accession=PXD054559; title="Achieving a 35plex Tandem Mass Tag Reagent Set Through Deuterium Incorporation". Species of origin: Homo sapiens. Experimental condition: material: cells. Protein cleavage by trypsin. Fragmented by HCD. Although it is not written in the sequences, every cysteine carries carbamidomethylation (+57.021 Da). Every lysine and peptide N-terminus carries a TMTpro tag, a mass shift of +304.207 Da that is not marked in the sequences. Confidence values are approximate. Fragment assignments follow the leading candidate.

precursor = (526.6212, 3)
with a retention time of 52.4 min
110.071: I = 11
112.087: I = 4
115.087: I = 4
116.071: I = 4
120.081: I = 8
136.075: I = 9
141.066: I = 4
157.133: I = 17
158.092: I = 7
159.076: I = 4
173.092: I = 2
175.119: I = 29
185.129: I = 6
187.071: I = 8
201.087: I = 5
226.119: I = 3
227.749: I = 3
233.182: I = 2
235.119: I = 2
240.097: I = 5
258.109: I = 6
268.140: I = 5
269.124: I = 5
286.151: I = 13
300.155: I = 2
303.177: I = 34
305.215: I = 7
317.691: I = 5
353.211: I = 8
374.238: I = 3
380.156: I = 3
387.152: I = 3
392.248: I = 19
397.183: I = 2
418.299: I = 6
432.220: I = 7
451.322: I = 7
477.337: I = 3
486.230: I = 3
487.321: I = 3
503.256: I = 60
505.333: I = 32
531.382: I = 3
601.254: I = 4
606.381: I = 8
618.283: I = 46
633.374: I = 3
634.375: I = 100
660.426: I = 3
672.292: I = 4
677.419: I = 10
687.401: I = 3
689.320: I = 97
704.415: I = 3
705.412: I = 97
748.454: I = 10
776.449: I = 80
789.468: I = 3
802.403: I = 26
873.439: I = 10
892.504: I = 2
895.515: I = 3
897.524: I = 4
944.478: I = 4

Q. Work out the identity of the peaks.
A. 112.087 is imm R-NH3, 157.133 is internal AI-CO, 158.092 is y1-NH3, 159.076 is internal AD-CO, 173.092 is internal EA-CO, 175.119 is y1, 185.129 is internal AI, 187.071 is internal AD, 201.087 is internal EA, 240.097 is internal EQ-H2O, 258.109 is internal EQ, 286.151 is y2-NH3, 300.155 is internal IAD, 303.177 is y2, 305.215 is cleaved tag, 387.152 is internal ADAE, 392.248 is b1, 432.220 is y3, 477.337 is a2, 486.230 is y4-NH3, 487.321 is b2-H2O, 503.256 is y4, 505.333 is b2, 601.254 is y5-NH3, 606.381 is a3, 618.283 is y5, 634.375 is b3, 672.292 is y6-NH3, 677.419 is a4, 687.401 is b4-H2O, 689.320 is y6, 705.412 is b4, 748.454 is a5, 776.449 is b5, 802.403 is y7, 873.439 is y8, 944.478 is y9

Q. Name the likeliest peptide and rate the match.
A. SLEAAIADAEQR
ID confidence: almost certain, 99%

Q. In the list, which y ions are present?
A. y1, y2, y3, y4, y5, y6, y7, y8 and y9.

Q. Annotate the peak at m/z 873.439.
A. The signal at m/z 873.439 corresponds to y8, namely the last 8 residues (AIADAEQR), charge 1+.

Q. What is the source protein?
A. Keratin, type II cytoskeletal 8 (KRT8, P05787), residues 330 to 341.

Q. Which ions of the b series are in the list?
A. b1, b2, b3, b4 and b5.